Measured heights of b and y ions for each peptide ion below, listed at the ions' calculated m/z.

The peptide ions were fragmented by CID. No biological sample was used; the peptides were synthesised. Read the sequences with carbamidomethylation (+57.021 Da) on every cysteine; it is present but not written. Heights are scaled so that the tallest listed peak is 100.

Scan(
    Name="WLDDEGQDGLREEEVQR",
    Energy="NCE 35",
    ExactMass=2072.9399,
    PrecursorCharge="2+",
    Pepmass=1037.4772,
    masses=np.array([402.246, 530.225, 531.289, 558.294, 615.807, 643.294, 659.267, 660.331, 708.347, 772.869, 789.374, 830.382, 844.347, 886.392, 887.896, 944.438, 945.475, 950.421, 959.374, 1016.396, 1115.580, 1230.607, 1285.581, 1414.623, 1415.687, 1543.666, 1544.730, 1672.708, 1899.836]),
    heights=np.array([7, 2, 8, 41, 3, 2, 2, 10, 23, 100, 5, 63, 2, 1, 8, 1, 2, 1, 32, 2, 58, 2, 2, 2, 3, 4, 3, 4, 2]),
    label=["y(3)", "b(4)", "y(4)", "y(9)++", "y(10)++", "b(11)++", "b(5)", "y(5)", "y(12)++", "y(13)++", "y(6)", "y(14)++", "b(7)", "b(15)++", "y(15)++", "y(16)++", "y(7)", "b(16)++", "b(8)", "b(9)", "y(9)", "y(10)", "b(11)", "b(12)", "y(12)", "b(13)", "y(13)", "b(14)", "b(16)"]
)

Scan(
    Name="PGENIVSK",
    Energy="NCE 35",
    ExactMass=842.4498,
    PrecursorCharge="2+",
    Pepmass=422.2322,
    masses=np.array([147.113, 155.081, 234.145, 284.124, 333.213, 373.706, 398.167, 446.297, 511.251, 560.340, 610.320, 689.383, 697.352, 746.404]),
    heights=np.array([14, 14, 47, 16, 26, 3, 14, 7, 26, 39, 23, 37, 10, 100]),
    label=["y(1)", "b(2)", "y(2)", "b(3)", "y(3)", "y(7)++", "b(4)", "y(4)", "b(5)", "y(5)", "b(6)", "y(6)", "b(7)", "y(7)"]
)

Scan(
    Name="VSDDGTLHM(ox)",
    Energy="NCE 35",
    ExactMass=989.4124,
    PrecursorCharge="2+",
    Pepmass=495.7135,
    masses=np.array([166.053, 187.108, 302.135, 303.112, 402.663, 413.190, 416.196, 417.162, 446.179, 474.183, 517.244, 574.265, 575.231, 688.315, 689.292, 804.319, 825.374, 891.351]),
    heights=np.array([5, 27, 8, 15, 5, 1, 15, 28, 18, 5, 10, 35, 12, 3, 30, 100, 12, 39]),
    label=["y(1)", "b(2)", "b(3)", "y(2)", "y(7)++", "b(8)++", "y(3)", "b(4)", "y(8)++", "b(5)", "y(4)", "y(5)", "b(6)", "b(7)", "y(6)", "y(7)", "b(8)", "y(8)"]
)

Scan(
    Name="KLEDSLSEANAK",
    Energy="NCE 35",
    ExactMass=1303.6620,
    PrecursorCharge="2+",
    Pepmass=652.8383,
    masses=np.array([218.150, 242.186, 332.193, 371.229, 403.230, 486.256, 487.245, 532.273, 544.267, 573.288, 579.786, 588.791, 619.305, 686.372, 732.389, 773.404, 819.421, 902.447, 934.448, 973.484, 1063.490, 1087.527, 1158.564, 1176.574]),
    heights=np.array([5, 8, 9, 10, 29, 56, 10, 13, 4, 6, 13, 3, 44, 22, 24, 9, 97, 27, 66, 16, 100, 14, 25, 90]),
    label=["y(2)", "b(2)", "y(3)", "b(3)", "y(4)", "b(4)", "b(9)++", "y(5)", "b(10)++", "b(5)", "b(11)++", "y(11)++", "y(6)", "b(6)", "y(7)", "b(7)", "y(8)", "b(8)", "y(9)", "b(9)", "y(10)", "b(10)", "b(11)", "y(11)"]
)

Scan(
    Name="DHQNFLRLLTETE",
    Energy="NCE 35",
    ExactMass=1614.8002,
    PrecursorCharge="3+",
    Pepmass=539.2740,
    masses=np.array([249.108, 253.093, 378.151, 456.228, 479.198, 495.195, 512.770, 569.312, 619.836, 642.263, 684.357, 705.367, 734.881]),
    heights=np.array([22, 5, 5, 6, 25, 20, 22, 58, 25, 2, 66, 3, 100]),
    label=["y(2)", "b(2)", "y(3)", "b(7)++", "y(4)", "b(4)", "b(8)++", "b(9)++", "b(10)++", "b(5)", "b(11)++", "y(6)", "b(12)++"]
)

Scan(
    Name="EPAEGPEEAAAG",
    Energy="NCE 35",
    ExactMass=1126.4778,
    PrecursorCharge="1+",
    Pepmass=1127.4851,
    masses=np.array([427.182, 484.204, 581.257, 644.289, 701.310, 710.299, 830.353, 839.342, 901.390, 910.379, 981.416, 998.443, 1052.453]),
    heights=np.array([22, 17, 3, 9, 15, 10, 16, 14, 10, 41, 71, 4, 100]),
    label=["b(4)", "b(5)", "b(6)", "y(7)", "y(8)", "b(7)", "y(9)", "b(8)", "y(10)", "b(9)", "b(10)", "y(11)", "b(11)"]
)

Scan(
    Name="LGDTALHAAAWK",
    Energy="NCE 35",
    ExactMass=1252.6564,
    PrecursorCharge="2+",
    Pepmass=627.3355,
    masses=np.array([286.140, 333.192, 342.185, 387.187, 398.727, 404.229, 434.245, 458.225, 475.266, 484.769, 542.283, 546.303, 554.283, 571.309, 683.362, 708.367, 779.405, 796.446, 850.442, 867.484, 921.479, 968.531, 1083.558, 1107.558, 1140.580]),
    heights=np.array([15, 22, 3, 8, 9, 21, 4, 23, 24, 58, 27, 51, 5, 68, 100, 31, 20, 74, 28, 39, 43, 12, 6, 39, 3]),
    label=["b(3)", "y(2)", "y(6)++", "b(4)", "y(7)++", "y(3)", "y(8)++", "b(5)", "y(4)", "y(9)++", "y(10)++", "y(5)", "b(11)++", "b(6)", "y(6)", "b(7)", "b(8)", "y(7)", "b(9)", "y(8)", "b(10)", "y(9)", "y(10)", "b(11)", "y(11)"]
)

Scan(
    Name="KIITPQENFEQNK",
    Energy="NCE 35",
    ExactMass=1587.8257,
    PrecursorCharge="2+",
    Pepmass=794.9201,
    masses=np.array([242.186, 261.156, 355.270, 389.214, 456.318, 518.257, 567.265, 600.817, 617.789, 664.846, 665.325, 674.331, 681.429, 721.867, 730.873, 779.368, 810.472, 908.411, 924.515, 1036.469, 1071.583, 1133.522, 1200.626, 1234.570, 1328.684, 1347.654, 1442.727, 1460.738]),
    heights=np.array([1, 2, 9, 2, 16, 4, 23, 2, 7, 2, 8, 2, 3, 4, 7, 10, 5, 6, 4, 3, 6, 100, 12, 45, 7, 30, 3, 7]),
    label=["b(2)", "y(2)", "b(3)", "y(3)", "b(4)", "y(4)", "y(9)++", "b(10)++", "y(10)++", "b(11)++", "y(5)", "y(11)++", "b(6)", "b(12)++", "y(12)++", "y(6)", "b(7)", "y(7)", "b(8)", "y(8)", "b(9)", "y(9)", "b(10)", "y(10)", "b(11)", "y(11)", "b(12)", "y(12)"]
)

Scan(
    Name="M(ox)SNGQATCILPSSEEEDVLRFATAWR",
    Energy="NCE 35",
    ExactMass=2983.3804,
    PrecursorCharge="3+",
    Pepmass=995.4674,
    masses=np.array([534.198, 560.325, 605.235, 617.838, 682.359, 706.282, 746.881, 751.389, 811.402, 854.918, 866.313, 898.434, 907.490, 946.961, 979.397, 1003.503, 1060.045, 1092.481, 1119.642, 1140.060, 1190.584, 1226.560, 1234.669, 1276.566, 1290.132, 1318.642, 1363.712, 1375.664]),
    heights=np.array([3, 2, 1, 2, 1, 2, 3, 2, 2, 4, 2, 6, 2, 100, 4, 11, 17, 5, 3, 31, 46, 41, 2, 1, 6, 18, 1, 5]),
    label=["b(5)", "y(9)++", "b(6)", "y(10)++", "y(11)++", "b(7)", "y(12)++", "y(6)", "y(13)++", "y(14)++", "b(8)", "y(15)++", "y(7)", "y(16)++", "b(9)", "y(17)++", "y(18)++", "b(10)", "y(9)", "y(19)++", "y(20)++", "b(22)++", "y(10)", "b(12)", "y(22)++", "y(23)++", "y(11)", "y(24)++"]
)

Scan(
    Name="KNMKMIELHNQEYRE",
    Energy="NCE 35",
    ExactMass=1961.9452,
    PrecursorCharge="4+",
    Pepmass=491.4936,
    masses=np.array([148.060, 243.145, 304.162, 362.667, 363.509, 373.706, 374.186, 375.868, 413.883, 419.688, 438.228, 444.218, 456.569, 467.225, 499.583, 502.281, 530.596, 544.760, 563.299, 574.276, 596.267, 605.971, 609.281, 612.291, 620.320, 633.321, 665.823, 684.350, 724.326, 731.343, 795.391, 838.369]),
    heights=np.array([6, 9, 6, 9, 6, 6, 12, 6, 34, 47, 9, 16, 28, 56, 12, 16, 9, 41, 47, 16, 56, 6, 78, 88, 16, 6, 100, 6, 19, 41, 12, 16]),
    label=["y(1)", "b(2)", "y(2)", "y(5)++", "y(8)+++", "b(6)++", "b(3)", "b(9)+++", "b(10)+++", "y(6)++", "b(7)++", "y(10)+++", "b(11)+++", "y(3)", "b(12)+++", "b(4)", "y(12)+++", "y(8)++", "b(9)++", "y(13)+++", "y(4)", "b(14)+++", "y(9)++", "y(14)+++", "b(10)++", "b(5)", "y(10)++", "b(11)++", "y(5)", "y(11)++", "y(12)++", "y(6)"]
)

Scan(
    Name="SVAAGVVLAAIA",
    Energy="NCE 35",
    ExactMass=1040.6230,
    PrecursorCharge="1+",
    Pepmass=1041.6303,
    masses=np.array([584.340, 697.424, 768.461, 784.493, 839.499, 952.583]),
    heights=np.array([2, 3, 6, 1, 47, 100]),
    label=["b(7)", "b(8)", "b(9)", "y(9)", "b(10)", "b(11)"]
)

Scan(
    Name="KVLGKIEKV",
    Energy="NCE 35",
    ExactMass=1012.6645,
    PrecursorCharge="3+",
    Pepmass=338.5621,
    masses=np.array([118.086, 244.658, 246.181, 263.689, 308.705, 320.231, 375.224, 384.753, 393.758, 398.276, 443.292, 448.800, 488.308, 526.371]),
    heights=np.array([5, 47, 11, 5, 5, 32, 11, 5, 58, 16, 100, 89, 16, 16]),
    label=["y(1)", "y(4)++", "y(2)", "b(5)++", "y(5)++", "b(6)++", "y(3)", "b(7)++", "y(7)++", "b(4)", "y(8)++", "b(8)++", "y(4)", "b(5)"]
)

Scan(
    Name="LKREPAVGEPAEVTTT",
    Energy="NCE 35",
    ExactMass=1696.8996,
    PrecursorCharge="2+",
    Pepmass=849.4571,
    masses=np.array([398.287, 490.780, 527.330, 539.306, 574.825, 621.309, 624.383, 639.346, 688.880, 695.420, 718.362, 739.404, 789.928, 792.915, 794.488, 851.510, 904.426, 980.552, 1003.494, 1077.605, 1148.642, 1171.584, 1277.685, 1300.627, 1376.753, 1456.728, 1477.801]),
    heights=np.array([5, 1, 10, 2, 5, 1, 3, 24, 65, 12, 35, 50, 62, 2, 39, 2, 4, 100, 3, 2, 11, 9, 14, 2, 12, 5, 1]),
    label=["b(3)", "b(9)++", "b(4)", "b(10)++", "b(11)++", "y(6)", "b(5)", "b(12)++", "b(13)++", "b(6)", "y(7)", "b(14)++", "b(15)++", "y(15)++", "b(7)", "b(8)", "y(9)", "b(9)", "y(10)", "b(10)", "b(11)", "y(12)", "b(12)", "y(13)", "b(13)", "y(14)", "b(14)"]
)

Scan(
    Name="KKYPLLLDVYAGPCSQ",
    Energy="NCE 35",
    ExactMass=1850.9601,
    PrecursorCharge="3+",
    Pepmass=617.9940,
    masses=np.array([234.108, 315.702, 372.244, 420.261, 428.786, 486.300, 491.192, 535.834, 548.213, 652.884, 681.395, 729.921, 743.481, 782.314, 809.937, 853.453, 856.565, 862.440, 881.382, 996.409, 1109.493]),
    heights=np.array([8, 1, 4, 2, 15, 6, 5, 10, 9, 16, 18, 6, 2, 7, 100, 84, 1, 1, 2, 6, 2]),
    label=["y(2)", "b(5)++", "b(6)++", "b(3)", "b(7)++", "b(8)++", "y(4)", "b(9)++", "y(5)", "b(11)++", "b(12)++", "b(13)++", "b(6)", "y(7)", "b(14)++", "b(15)++", "b(7)", "y(15)++", "y(8)", "y(9)", "y(10)"]
)